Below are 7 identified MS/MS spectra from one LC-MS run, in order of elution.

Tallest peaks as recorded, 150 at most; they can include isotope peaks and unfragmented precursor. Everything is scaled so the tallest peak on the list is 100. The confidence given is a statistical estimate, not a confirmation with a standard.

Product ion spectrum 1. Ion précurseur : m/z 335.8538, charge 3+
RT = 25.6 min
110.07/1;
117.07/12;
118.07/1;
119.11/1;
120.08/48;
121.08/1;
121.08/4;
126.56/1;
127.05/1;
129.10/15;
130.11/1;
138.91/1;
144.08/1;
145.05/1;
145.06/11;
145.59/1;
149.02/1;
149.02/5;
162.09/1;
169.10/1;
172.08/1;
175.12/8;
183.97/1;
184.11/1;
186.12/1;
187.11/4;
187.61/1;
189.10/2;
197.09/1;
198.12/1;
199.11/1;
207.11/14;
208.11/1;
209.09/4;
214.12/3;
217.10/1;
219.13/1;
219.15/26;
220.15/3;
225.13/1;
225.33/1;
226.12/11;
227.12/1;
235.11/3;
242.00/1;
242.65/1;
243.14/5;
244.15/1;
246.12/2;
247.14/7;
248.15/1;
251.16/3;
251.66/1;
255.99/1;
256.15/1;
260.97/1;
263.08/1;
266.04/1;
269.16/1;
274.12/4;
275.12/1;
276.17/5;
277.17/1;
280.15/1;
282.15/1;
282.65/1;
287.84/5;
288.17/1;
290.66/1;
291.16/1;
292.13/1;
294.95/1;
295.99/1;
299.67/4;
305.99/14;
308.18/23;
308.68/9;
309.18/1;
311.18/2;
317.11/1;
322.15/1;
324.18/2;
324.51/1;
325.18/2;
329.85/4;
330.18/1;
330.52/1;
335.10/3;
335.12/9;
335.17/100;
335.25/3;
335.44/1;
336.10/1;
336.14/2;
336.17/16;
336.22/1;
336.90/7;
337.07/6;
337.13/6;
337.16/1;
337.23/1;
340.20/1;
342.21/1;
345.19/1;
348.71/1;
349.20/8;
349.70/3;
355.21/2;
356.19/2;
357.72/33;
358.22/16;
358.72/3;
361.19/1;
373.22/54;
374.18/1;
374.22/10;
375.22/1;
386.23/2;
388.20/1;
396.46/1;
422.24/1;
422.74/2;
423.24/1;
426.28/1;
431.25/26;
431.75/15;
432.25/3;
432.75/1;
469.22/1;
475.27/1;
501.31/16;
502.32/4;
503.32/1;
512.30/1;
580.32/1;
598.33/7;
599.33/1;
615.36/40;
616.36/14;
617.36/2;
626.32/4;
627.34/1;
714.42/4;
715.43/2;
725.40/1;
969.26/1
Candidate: GSFVNKPTR
Posterior probability: 99%
Theoretical neutral mass: 1004.5403 Da
Backbone bonds with an ion: 7 of 8
Ions assigned: y1 = 175.12; y2 = 276.17; y3 = 373.22; y3(2+) = 187.11; y4 = 501.31; y4(2+) = 251.16; y5 = 615.36; y5(2+) = 308.18; y6 = 714.42; y6(2+) = 357.72; y7(2+) = 431.25; y7(3+) = 287.84; b2 = 145.06; b3 = 292.13; y3-H2O = 355.21; y3-NH3 = 356.19; y4-NH3(2+) = 242.65; y5-NH3 = 598.33; y5-NH3(2+) = 299.67; y6-H2O(2+) = 348.71; y6-NH3(2+) = 349.20; y7-H2O(2+) = 422.24; y7-NH3(2+) = 422.74; b2-H2O = 127.05; b3-H2O = 274.12; a2 = 117.07; precursor-H2O(3+) = 329.85; internal-VN-CO = 186.12; internal-PT = 199.11; internal-SF-CO = 207.11; internal-VN = 214.12; internal-SF-H2O = 217.10; internal-FV-CO = 219.15; internal-SF = 235.11; internal-NK = 243.14; internal-FV = 247.14; internal-NKP = 340.20; internal-VNK = 342.21; internal-FVN = 361.19; immonium F = 120.08; a2 13C = 118.07; immonium F 13C = 121.08; y3(2+) 13C = 187.61; internal-FV-CO 13C = 220.15; internal-NK 13C = 244.15; internal-FV 13C = 248.15; y4(2+) 13C = 251.66; b3-H2O 13C = 275.12; y2 13C = 277.17; y7(3+) 13C = 288.17; y5(2+) 13C = 308.68; y5(2+) 13C2 = 309.18; precursor-H2O(3+) 13C = 330.18; precursor-H2O(3+) 13C2 = 330.52; y6-NH3(2+) 13C = 349.70; y6(2+) 13C = 358.22; y6(2+) 13C2 = 358.72; y3 13C = 374.22; y7(2+) 13C = 431.75; y7(2+) 13C2 = 432.25; y7(2+) 13C3 = 432.75; y4 13C = 502.32; y4 13C2 = 503.32; y5-NH3 13C = 599.33; y5 13C = 616.36; y5 13C2 = 617.36; y6 13C = 715.43

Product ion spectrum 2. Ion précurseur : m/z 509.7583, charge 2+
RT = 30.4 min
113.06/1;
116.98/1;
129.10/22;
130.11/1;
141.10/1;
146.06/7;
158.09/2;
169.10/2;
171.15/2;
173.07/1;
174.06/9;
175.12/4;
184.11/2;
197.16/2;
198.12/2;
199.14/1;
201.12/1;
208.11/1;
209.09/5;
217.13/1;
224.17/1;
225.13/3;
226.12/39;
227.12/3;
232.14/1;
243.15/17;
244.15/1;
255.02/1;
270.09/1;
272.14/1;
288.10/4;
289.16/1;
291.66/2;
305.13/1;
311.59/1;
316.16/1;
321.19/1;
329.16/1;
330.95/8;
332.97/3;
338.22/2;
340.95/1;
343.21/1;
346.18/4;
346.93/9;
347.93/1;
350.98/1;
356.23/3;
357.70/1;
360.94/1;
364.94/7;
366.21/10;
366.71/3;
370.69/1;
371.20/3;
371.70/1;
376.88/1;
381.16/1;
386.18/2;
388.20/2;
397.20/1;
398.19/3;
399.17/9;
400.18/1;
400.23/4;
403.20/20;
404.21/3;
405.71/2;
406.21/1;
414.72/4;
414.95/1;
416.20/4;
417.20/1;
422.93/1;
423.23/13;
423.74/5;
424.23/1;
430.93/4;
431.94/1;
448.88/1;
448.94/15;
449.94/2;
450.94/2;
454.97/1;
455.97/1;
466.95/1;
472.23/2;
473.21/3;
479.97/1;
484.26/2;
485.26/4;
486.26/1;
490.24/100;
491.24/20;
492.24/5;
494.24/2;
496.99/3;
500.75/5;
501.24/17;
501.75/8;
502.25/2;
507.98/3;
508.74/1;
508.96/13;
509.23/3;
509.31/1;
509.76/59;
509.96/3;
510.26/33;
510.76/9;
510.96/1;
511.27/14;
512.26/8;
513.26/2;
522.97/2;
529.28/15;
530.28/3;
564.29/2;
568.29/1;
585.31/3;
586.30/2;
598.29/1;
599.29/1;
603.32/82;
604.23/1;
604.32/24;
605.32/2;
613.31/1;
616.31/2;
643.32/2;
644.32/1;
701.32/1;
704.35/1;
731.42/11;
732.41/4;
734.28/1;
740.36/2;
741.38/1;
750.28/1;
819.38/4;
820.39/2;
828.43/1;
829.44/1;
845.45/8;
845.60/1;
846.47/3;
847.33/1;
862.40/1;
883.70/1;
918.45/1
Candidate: (ac)-MNKLSGGGGR
Posterior probability: 99%
Theoretical neutral mass: 1017.5026 Da
Backbone bonds with an ion: 9 of 9
Ions assigned: y1 = 175.12; y2 = 232.14; y3 = 289.16; y4 = 346.18; y5 = 403.20; y6 = 490.24; y7 = 603.32; y8 = 731.42; y8(2+) = 366.21; y9 = 845.45; y9(2+) = 423.23; b1 = 174.06; b2 = 288.10; b3 = 416.20; b4 = 529.28; b5 = 616.31; y1-NH3 = 158.09; y3-NH3 = 272.14; y4-NH3 = 329.16; y5-NH3 = 386.18; y6-H2O = 472.23; y6-NH3 = 473.21; y7-H2O = 585.31; y7-NH3 = 586.30; y8-NH3(2+) = 357.70; y9-NH3 = 828.43; y9-NH3(2+) = 414.72; b2-H2O = 270.09; b3-H2O = 398.19; b3-NH3 = 399.17; a1 = 146.06; a3 = 388.20; precursor-H2O(2+) = 500.75; precursor-NH3(2+) = 501.24; precursor(2+) = 509.76; internal-LS = 201.12; internal-NK = 243.15; internal-NKL = 356.23; internal-NK 13C = 244.15; y8(2+) 13C = 366.71; y5 13C = 404.21; b3 13C = 417.20; y9(2+) 13C = 423.74; y6 13C = 491.24; y6 13C2 = 492.24; precursor-NH3(2+) 13C = 501.75; precursor-NH3(2+) 13C2 = 502.25; precursor(2+) 13C = 510.26; precursor(2+) 13C2 = 510.76; b4 13C = 530.28; y7 13C = 604.32; y7 13C2 = 605.32; y8 13C = 732.41; y9-NH3 13C = 829.44; y9 13C = 846.47

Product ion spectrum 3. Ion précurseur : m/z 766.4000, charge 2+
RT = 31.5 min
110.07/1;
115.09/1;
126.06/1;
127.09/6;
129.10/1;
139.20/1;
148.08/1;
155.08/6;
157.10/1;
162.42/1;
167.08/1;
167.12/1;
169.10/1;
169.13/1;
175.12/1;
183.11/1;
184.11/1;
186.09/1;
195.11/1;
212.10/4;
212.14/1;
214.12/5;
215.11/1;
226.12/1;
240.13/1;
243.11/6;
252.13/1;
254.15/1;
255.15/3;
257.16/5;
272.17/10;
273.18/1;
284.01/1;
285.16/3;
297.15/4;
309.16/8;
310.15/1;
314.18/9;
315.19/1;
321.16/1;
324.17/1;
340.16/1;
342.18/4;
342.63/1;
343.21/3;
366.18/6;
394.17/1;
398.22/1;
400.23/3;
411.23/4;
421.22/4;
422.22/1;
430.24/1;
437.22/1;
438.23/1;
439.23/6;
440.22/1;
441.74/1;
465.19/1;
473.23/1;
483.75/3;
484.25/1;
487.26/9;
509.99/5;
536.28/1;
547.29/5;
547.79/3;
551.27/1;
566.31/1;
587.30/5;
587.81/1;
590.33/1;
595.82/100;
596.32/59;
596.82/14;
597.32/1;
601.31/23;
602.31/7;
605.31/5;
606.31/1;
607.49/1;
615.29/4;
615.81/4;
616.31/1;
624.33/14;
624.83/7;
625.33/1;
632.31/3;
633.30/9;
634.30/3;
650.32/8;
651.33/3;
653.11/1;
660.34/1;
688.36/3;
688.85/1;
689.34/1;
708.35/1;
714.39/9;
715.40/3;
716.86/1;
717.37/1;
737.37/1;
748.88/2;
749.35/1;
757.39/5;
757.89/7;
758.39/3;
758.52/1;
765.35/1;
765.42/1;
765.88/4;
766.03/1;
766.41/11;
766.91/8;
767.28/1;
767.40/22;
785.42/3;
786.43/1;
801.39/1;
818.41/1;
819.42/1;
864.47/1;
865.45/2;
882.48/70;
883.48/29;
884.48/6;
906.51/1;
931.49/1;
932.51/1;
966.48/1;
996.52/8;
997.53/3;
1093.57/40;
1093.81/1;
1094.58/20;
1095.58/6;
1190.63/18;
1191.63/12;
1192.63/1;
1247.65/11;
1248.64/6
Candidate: VGGAGPPNPAINGSAPR
Posterior probability: 99%
Theoretical neutral mass: 1530.7903 Da
Backbone bonds with an ion: 16 of 16
Ions assigned: y1 = 175.12; y2 = 272.17; y3 = 343.21; y4 = 430.24; y5 = 487.26; y6 = 601.31; y7 = 714.39; y8 = 785.42; y9 = 882.48; y9(2+) = 441.74; y10 = 996.52; y11 = 1093.57; y11(2+) = 547.29; y12 = 1190.63; y12(2+) = 595.82; y13 = 1247.65; y13(2+) = 624.33; y15(2+) = 688.36; y16(2+) = 716.86; b2 = 157.10; b3 = 214.12; b4 = 285.16; b5 = 342.18; b6 = 439.23; b7 = 536.28; b8 = 650.32; b10 = 818.41; b11 = 931.49; y2-NH3 = 255.15; y9-H2O = 864.47; y9-NH3 = 865.45; y12-NH3(2+) = 587.30; y13-NH3(2+) = 615.81; y16-NH3(2+) = 708.35; b5-H2O = 324.17; b6-H2O = 421.22; b8-H2O = 632.31; b8-NH3 = 633.30; b10-NH3 = 801.39; a2 = 129.10; a4 = 257.16; a5 = 314.18; a6 = 411.23; precursor-H2O(2+) = 757.39; precursor-NH3(2+) = 757.89; internal-GP-CO = 127.09; internal-GP = 155.08; internal-PP-CO = 167.12; internal-PA = 169.10; internal-PN-CO = 184.11; internal-GGA = 186.09; internal-PP = 195.11; internal-PN = 212.10; internal-AGP = 226.12; internal-GGAG = 243.11; internal-GPP = 252.13; internal-PPN = 309.16; internal-GPPN = 366.18; internal-PPNPAI = 590.33; y2 13C = 273.18; a5 13C = 315.19; b6-H2O 13C = 422.22; y11(2+) 13C = 547.79; y12(2+) 13C = 596.32; y12(2+) 13C2 = 596.82; y12(2+) 13C3 = 597.32; y6 13C = 602.31; y13(2+) 13C = 624.83; y13(2+) 13C2 = 625.33; b8-NH3 13C = 634.30; b8 13C = 651.33; y15(2+) 13C = 688.85; y7 13C = 715.40; y16(2+) 13C = 717.37; precursor-NH3(2+) 13C = 758.39; y8 13C = 786.43; b10 13C = 819.42; y9 13C = 883.48; y9 13C2 = 884.48; y10 13C = 997.53; y11 13C = 1094.58; y11 13C2 = 1095.58; y12 13C = 1191.63; y12 13C2 = 1192.63; y13 13C = 1248.64

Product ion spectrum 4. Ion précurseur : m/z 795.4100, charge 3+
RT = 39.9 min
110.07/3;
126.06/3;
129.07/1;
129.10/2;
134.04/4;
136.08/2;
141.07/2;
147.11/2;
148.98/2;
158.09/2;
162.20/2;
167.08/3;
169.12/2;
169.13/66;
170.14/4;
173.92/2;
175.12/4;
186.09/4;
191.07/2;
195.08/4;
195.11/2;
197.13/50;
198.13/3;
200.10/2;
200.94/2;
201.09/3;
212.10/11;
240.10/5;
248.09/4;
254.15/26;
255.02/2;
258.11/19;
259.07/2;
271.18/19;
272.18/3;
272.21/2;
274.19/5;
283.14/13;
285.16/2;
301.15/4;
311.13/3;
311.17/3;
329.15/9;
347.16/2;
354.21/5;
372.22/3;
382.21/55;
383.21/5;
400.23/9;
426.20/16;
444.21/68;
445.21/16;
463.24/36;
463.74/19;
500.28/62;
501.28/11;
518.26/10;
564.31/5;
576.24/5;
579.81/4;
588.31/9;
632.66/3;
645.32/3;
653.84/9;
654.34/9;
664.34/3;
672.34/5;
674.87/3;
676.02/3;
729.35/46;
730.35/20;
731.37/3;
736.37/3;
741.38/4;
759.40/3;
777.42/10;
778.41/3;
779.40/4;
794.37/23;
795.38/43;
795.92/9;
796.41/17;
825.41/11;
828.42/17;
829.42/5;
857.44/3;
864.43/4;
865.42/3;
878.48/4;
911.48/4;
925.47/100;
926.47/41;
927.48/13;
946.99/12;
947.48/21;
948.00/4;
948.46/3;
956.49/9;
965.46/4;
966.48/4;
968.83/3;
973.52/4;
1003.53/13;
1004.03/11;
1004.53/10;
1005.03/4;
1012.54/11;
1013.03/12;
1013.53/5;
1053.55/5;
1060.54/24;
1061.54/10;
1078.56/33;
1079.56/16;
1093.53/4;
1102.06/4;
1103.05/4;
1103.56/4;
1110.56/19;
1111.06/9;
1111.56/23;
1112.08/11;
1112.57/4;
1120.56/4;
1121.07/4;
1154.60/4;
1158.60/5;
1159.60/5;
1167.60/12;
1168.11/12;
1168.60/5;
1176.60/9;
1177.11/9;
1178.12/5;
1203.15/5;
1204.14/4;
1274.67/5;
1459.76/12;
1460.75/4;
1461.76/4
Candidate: AQ(deam)TPSHLGATLPVGQPVGGDPEVR
Posterior probability: 99%
Theoretical neutral mass: 2383.2132 Da
Backbone bonds with an ion: 15 of 23
Ions assigned: y1 = 175.12; y2 = 274.19; y4 = 500.28; y6 = 672.34; y7 = 729.35; y8 = 828.42; y9 = 925.47; y9(2+) = 463.24; y10 = 1053.55; y11 = 1110.56; y13(2+) = 653.84; b2 = 201.09; b7 = 736.37; b9 = 864.43; b10 = 965.46; b11 = 1078.56; b12(2+) = 588.31; b13 = 1274.67; b15 = 1459.76; y1-NH3 = 158.09; y10-H2O(2+) = 518.26; y11-NH3 = 1093.53; y13-NH3(2+) = 645.32; b11-H2O = 1060.54; b12-NH3 = 1158.60; internal-PVG = 254.15; internal-GQP = 283.14; internal-PVGG = 311.17; internal-VGGD = 329.15; internal-PVGQ = 382.21; internal-PVGGD = 426.20; immonium H = 110.07; internal-PVGQ 13C = 383.21; y9(2+) 13C = 463.74; y4 13C = 501.28; y13(2+) 13C = 654.34; y7 13C = 730.35; y8 13C = 829.42; y9 13C = 926.47; y9 13C2 = 927.48; b11-H2O 13C = 1061.54; b11 13C = 1079.56; y11 13C = 1111.56; y11 13C2 = 1112.57; b12-NH3 13C = 1159.60; b15 13C = 1460.75; b15 13C2 = 1461.76

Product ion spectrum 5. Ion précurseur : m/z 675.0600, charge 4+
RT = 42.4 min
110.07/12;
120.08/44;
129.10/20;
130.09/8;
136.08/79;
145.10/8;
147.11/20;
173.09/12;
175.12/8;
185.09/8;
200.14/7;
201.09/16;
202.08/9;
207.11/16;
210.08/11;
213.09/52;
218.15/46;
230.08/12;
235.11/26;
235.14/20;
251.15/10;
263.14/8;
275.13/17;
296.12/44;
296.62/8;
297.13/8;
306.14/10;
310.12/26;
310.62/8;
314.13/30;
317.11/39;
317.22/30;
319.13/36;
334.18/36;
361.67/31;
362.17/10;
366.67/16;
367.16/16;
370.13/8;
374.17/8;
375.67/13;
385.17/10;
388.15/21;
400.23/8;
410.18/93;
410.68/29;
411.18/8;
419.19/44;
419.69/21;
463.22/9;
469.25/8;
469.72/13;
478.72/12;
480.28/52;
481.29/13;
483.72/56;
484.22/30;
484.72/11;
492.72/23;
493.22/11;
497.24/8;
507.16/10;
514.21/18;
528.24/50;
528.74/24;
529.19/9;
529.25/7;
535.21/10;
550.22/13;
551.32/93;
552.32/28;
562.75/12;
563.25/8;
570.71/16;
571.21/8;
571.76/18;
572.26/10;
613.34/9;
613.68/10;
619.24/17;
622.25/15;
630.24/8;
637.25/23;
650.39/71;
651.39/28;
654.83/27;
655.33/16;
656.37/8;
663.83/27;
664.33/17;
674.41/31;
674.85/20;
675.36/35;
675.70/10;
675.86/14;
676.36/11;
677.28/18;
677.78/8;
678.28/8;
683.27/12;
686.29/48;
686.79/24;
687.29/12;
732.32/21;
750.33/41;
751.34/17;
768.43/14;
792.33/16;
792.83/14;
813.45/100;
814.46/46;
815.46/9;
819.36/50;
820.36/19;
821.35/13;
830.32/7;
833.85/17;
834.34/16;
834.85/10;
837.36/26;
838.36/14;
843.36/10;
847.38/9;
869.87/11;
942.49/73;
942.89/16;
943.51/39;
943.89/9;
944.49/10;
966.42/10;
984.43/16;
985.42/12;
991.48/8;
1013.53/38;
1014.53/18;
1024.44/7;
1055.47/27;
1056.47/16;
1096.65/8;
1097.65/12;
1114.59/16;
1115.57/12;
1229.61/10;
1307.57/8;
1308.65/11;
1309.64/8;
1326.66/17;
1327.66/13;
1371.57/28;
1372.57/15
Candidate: HHM(ox)QSISFASGGDPDTAEYVAYVAK
Posterior probability: 99%
Theoretical neutral mass: 2696.2177 Da
Backbone bonds with an ion: 20 of 24
Ions assigned: y1 = 147.11; y2 = 218.15; y3 = 317.22; y4 = 480.28; y5 = 551.32; y6 = 650.39; y7 = 813.45; y8 = 942.49; y9 = 1013.53; y10 = 1114.59; y11 = 1229.61; y12 = 1326.66; y12(2+) = 663.83; b2 = 275.13; b4 = 550.22; b5 = 637.25; b5(2+) = 319.13; b5(3+) = 213.09; b6 = 750.33; b6(2+) = 375.67; b7(2+) = 419.19; b8 = 984.43; b8(2+) = 492.72; b9 = 1055.47; b9(2+) = 528.24; b10(2+) = 571.76; b13 = 1371.57; b13(2+) = 686.29; b15(2+) = 792.33; b18(2+) = 942.89; y1-H2O = 129.10; y1-NH3 = 130.09; y2-H2O = 200.14; y12-H2O = 1308.65; y12-H2O(2+) = 654.83; b5-H2O = 619.24; b5-H2O(2+) = 310.12; b6-H2O = 732.32; b6-H2O(2+) = 366.67; b7-H2O = 819.36; b7-H2O(2+) = 410.18; b8-H2O = 966.42; b8-H2O(2+) = 483.72; b9-CH4SO = 991.48; b10-H2O(2+) = 562.75; b13-CH4SO = 1307.57; b13-H2O(2+) = 677.28; b16-H2O(2+) = 833.85; b17-NH3(2+) = 869.87; internal-TA-CO = 145.10; internal-TA = 173.09; internal-AE = 201.09; internal-SGG = 202.08; internal-SF-CO = 207.11; internal-GGD = 230.08; internal-SF = 235.11; internal-YV-CO = 235.14; internal-YV = 263.14; internal-PDT-H2O = 296.12; internal-SFA = 306.14; internal-PDT = 314.13; internal-SGGD = 317.11; internal-YVA = 334.18; internal-PDTA = 385.17; internal-AEYV = 463.22; internal-YVAY = 497.24; internal-PDTAE = 514.21; immonium H = 110.07; immonium F = 120.08; immonium Y = 136.08; internal-PDT-H2O 13C = 297.13; b5-H2O(2+) 13C = 310.62; b7-H2O(2+) 13C = 410.68; b7-H2O(2+) 13C2 = 411.18; b7(2+) 13C = 419.69; y4 13C = 481.29; b8-H2O(2+) 13C = 484.22; b8-H2O(2+) 13C2 = 484.72; b8(2+) 13C = 493.22; b9(2+) 13C = 528.74; y5 13C = 552.32; b10(2+) 13C = 572.26; y6 13C = 651.39; y12-H2O(2+) 13C = 655.33; y12(2+) 13C = 664.33; b13-H2O(2+) 13C = 677.78; b13-H2O(2+) 13C2 = 678.28; b13(2+) 13C = 686.79; b6 13C = 751.34; b15(2+) 13C = 792.83; y7 13C = 814.46; y7 13C2 = 815.46; b7-H2O 13C = 820.36; b8 13C = 985.42; y9 13C = 1014.53; b9 13C = 1056.47; y12 13C = 1327.66; b13 13C = 1372.57

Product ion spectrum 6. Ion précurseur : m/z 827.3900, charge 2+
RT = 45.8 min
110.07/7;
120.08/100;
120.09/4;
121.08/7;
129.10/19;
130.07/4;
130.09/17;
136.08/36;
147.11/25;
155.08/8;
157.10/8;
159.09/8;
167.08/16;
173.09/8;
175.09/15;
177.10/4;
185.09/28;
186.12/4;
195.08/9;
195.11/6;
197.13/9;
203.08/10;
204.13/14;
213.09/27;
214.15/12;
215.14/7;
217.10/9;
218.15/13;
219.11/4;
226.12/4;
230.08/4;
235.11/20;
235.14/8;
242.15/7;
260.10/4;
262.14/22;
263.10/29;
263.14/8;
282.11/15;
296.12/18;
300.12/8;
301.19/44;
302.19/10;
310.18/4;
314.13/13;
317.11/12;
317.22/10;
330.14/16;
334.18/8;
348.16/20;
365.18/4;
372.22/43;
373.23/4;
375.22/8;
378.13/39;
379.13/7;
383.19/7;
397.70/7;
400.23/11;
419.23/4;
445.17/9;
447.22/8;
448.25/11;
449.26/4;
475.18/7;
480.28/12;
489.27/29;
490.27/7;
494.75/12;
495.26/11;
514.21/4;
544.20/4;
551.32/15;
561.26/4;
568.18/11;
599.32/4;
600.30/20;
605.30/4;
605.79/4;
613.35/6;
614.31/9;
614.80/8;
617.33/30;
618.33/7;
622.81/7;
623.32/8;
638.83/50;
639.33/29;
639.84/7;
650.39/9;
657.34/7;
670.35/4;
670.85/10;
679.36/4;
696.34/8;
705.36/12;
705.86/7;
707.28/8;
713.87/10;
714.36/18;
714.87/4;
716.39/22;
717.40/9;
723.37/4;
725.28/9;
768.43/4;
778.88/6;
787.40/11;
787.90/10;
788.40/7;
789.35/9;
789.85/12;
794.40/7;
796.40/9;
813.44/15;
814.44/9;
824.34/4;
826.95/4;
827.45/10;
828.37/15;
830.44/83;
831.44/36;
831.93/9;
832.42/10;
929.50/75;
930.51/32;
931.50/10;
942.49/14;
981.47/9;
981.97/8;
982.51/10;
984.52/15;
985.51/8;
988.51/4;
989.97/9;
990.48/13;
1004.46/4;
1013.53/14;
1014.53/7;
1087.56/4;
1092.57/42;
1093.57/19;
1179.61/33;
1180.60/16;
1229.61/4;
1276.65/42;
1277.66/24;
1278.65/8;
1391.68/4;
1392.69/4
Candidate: FDDPSYVNVQNLDK
Posterior probability: 99%
Theoretical neutral mass: 1652.7682 Da
Backbone bonds with an ion: 12 of 13
Ions assigned: y1 = 147.11; y2 = 262.14; y3 = 375.22; y4 = 489.27; y5 = 617.33; y6 = 716.39; y7 = 830.44; y8 = 929.50; y9 = 1092.57; y10 = 1179.61; y11 = 1276.65; y11(2+) = 638.83; y12 = 1391.68; y12(2+) = 696.34; b2 = 263.10; b3 = 378.13; b4 = 475.18; b6 = 725.28; b7 = 824.34; y1-H2O = 129.10; y1-NH3 = 130.09; y5-H2O = 599.32; y5-NH3 = 600.30; b5-H2O = 544.20; a2 = 235.11; internal-PS-CO = 157.10; internal-PS-H2O = 167.08; internal-PS = 185.09; internal-DP = 213.09; internal-YV-CO = 235.14; internal-YV = 263.14; internal-DPS-H2O = 282.11; internal-DPS = 300.12; internal-PSY-H2O = 330.14; internal-PSY = 348.16; internal-PSYV = 447.22; internal-PSYVN = 561.26; immonium F = 120.08; immonium Y = 136.08; immonium F 13C = 121.08; b3 13C = 379.13; y4 13C = 490.27; y5 13C = 618.33; y11(2+) 13C = 639.33; y11(2+) 13C2 = 639.84; y6 13C = 717.40; y7 13C = 831.44; y8 13C = 930.51; y9 13C = 1093.57; y10 13C = 1180.60; y11 13C = 1277.66; y11 13C2 = 1278.65; y12 13C = 1392.69

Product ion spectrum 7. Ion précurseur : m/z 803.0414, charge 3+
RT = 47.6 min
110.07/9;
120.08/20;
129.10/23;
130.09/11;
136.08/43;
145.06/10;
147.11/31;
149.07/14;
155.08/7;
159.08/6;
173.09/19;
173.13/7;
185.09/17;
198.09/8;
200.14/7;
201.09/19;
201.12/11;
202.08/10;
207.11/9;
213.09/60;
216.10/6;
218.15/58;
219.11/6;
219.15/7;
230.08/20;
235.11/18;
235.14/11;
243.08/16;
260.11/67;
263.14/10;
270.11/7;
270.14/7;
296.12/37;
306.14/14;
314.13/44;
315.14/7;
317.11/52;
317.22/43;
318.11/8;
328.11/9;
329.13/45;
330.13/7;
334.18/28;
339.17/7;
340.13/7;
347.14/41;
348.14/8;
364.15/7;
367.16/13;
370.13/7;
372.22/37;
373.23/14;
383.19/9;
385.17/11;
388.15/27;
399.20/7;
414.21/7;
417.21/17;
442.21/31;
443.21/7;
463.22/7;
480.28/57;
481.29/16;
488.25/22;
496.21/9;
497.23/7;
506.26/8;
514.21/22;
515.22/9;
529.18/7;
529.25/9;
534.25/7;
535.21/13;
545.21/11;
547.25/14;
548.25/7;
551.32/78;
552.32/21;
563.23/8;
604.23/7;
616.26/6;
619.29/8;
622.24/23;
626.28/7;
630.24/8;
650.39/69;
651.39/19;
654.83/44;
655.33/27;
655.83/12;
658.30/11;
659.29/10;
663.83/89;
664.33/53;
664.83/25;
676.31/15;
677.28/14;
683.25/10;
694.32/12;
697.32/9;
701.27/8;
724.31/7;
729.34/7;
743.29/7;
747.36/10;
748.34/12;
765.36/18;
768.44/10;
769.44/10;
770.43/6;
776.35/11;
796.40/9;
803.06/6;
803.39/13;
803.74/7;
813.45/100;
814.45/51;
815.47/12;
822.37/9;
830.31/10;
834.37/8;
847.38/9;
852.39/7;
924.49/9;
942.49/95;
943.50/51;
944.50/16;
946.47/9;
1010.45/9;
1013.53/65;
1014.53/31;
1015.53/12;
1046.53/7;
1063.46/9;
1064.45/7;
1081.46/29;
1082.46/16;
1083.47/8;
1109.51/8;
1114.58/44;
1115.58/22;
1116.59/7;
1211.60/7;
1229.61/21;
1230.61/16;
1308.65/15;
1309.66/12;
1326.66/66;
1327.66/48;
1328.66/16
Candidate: MQSISFASGGDPDTAEYVAYVAK
Posterior probability: 99%
Theoretical neutral mass: 2406.1049 Da
Backbone bonds with an ion: 18 of 22
Ions assigned: y1 = 147.11; y2 = 218.15; y3 = 317.22; y4 = 480.28; y5 = 551.32; y6 = 650.39; y7 = 813.45; y8 = 942.49; y9 = 1013.53; y10 = 1114.58; y11 = 1229.61; y12 = 1326.66; y12(2+) = 663.83; b2 = 260.11; b3 = 347.14; b5 = 547.25; b6 = 694.32; b7 = 765.36; b8 = 852.39; b11 = 1081.46; y1-H2O = 129.10; y1-NH3 = 130.09; y2-H2O = 200.14; y2-NH3 = 201.12; y8-H2O = 924.49; y11-H2O = 1211.60; y12-H2O = 1308.65; y12-H2O(2+) = 654.83; b2-NH3 = 243.08; b3-H2O = 329.13; b4-H2O = 442.21; b5-H2O = 529.25; b6-H2O = 676.31; b7-H2O = 747.36; b7-NH3 = 748.34; b11-H2O = 1063.46; internal-SG = 145.06; internal-TA-H2O = 155.08; internal-AS = 159.08; internal-TA = 173.09; internal-DP-CO = 185.09; internal-QS-H2O = 198.09; internal-AE = 201.09; internal-SGG = 202.08; internal-SF-CO = 207.11; internal-DP = 213.09; internal-QS = 216.10; internal-FA = 219.11; internal-GGD = 230.08; internal-SF = 235.11; internal-YV-CO = 235.14; internal-YV = 263.14; internal-GDP = 270.11; internal-PDT-H2O = 296.12; internal-SFA = 306.14; internal-PDT = 314.13; internal-SGGD = 317.11; internal-DPD = 328.11; internal-YVA = 334.18; internal-AEY = 364.15; internal-PDTA = 385.17; internal-AEYV = 463.22; internal-PDTAE = 514.21; internal-PDTAEY = 677.28; immonium F = 120.08; immonium Y = 136.08; y2 13C = 219.15; internal-PDT 13C = 315.14; internal-SGGD 13C = 318.11; b3-H2O 13C = 330.13; b3 13C = 348.14; b4-H2O 13C = 443.21; y4 13C = 481.29; internal-PDTAE 13C = 515.22; y5 13C = 552.32; y6 13C = 651.39; y12-H2O(2+) 13C = 655.33; y12-H2O(2+) 13C2 = 655.83; y12(2+) 13C = 664.33; y12(2+) 13C2 = 664.83; y7 13C = 814.45; y8 13C = 943.50; y8 13C2 = 944.50; y9 13C = 1014.53; y9 13C2 = 1015.53; b11 13C = 1082.46; b11 13C2 = 1083.47; y10 13C = 1115.58; y10 13C2 = 1116.59; y11 13C = 1230.61; y12-H2O 13C = 1309.66; y12 13C = 1327.66; y12 13C2 = 1328.66

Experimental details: Taxonomy: Homo sapiens. Fragmentation | HCD.